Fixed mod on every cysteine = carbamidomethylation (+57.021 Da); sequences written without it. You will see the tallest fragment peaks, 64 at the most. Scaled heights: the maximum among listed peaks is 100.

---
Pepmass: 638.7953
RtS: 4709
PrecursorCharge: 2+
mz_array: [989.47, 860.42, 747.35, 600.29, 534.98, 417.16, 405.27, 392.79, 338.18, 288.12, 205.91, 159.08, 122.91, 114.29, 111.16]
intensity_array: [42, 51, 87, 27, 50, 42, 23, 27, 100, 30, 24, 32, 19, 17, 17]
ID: TGEELFFDYR - near certain, 99%
Explained intensity: 70%; Bond coverage: 6 of 9; Protein match: Histone-lysine N-methyltransferase EZH2 (EZH2, Q15910); Taxon: Homo sapiens; Measured neutral mass: 1275.576 Da; Specificity: one end was not made by the enzyme
Peaks accounted for: b2 159.08, b3 288.12, y2 338.18, b4 417.16, y4 600.29, y5 747.35, y6 860.42, y7 989.47

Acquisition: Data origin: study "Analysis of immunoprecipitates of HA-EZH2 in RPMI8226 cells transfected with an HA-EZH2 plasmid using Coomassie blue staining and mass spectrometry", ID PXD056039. Sample: Homo sapiens. Recorded for this sample: strain: RPMI8226; material: myeloma cell line immunoprecipitate; genotype: transfected with HA-EZH2 plasmid; treatment: anti-HA immunoprecipitation (bait HA-EZH2); extract: anti-HA immunoprecipitate, SDS-PAGE gel band, trypsin digest. Proteolytic enzyme: trypsin. Run on LTQ Orbitrap, fragmented with HCD.